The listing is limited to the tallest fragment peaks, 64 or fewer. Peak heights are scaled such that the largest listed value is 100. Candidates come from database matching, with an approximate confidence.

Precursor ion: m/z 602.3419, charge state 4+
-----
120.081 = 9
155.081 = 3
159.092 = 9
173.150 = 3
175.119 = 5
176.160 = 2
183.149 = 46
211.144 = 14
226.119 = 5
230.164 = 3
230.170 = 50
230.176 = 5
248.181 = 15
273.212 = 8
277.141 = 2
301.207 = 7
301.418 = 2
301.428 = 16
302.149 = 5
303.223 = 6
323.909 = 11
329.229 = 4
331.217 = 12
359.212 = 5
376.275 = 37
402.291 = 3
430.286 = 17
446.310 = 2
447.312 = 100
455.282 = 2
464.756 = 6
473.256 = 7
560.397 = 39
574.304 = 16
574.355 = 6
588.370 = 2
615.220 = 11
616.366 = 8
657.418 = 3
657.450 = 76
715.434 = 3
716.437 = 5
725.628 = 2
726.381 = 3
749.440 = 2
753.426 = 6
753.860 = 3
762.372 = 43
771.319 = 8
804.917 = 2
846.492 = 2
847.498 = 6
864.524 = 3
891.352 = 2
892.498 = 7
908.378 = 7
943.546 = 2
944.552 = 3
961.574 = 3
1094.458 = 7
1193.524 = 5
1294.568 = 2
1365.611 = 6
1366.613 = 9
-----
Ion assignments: y1 = 376.275; y2 = 447.312; y3 = 560.397; y4 = 657.450; y4²⁺ = 329.229; b1 = 331.217; b2 = 430.286; b3 = 616.366; b4 = 753.426; b10²⁺ = 762.372; b5-NH3 = 892.498; b10-NH3²⁺ = 753.860; a1 = 303.223; a2 = 402.291; a3 = 588.370; internal-IP-CO = 183.149; internal-IP = 211.144; internal-PQ = 226.119; internal-PQNC[Carbamidomethyl]D = 615.220; immonium W = 159.092; whole tag = 230.170
Call: [TMT6plex]-TVWHRPQNC[Carbamidomethyl]DIIPLAK[TMT6plex]
Confidence: firm
Mass error: -0.9 ppm
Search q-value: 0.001
Protein: Rho GTPase-activating protein 39 (Arhgap39, P59281)
Order not fixed by the main ion series: R5-D10

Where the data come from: The sample is from Mus musculus. Conditions of this sample: run type: fraction series; material: hippocampus; time: 12 months of age; extract: RIPA-insoluble fraction (8 M urea, 2% SDS); tmt mix: wild type and N40K transgenic; fraction: 25. Protease used: trypsin. Fragmentation was carried out by HCD, with Q Exactive HF as the instrument.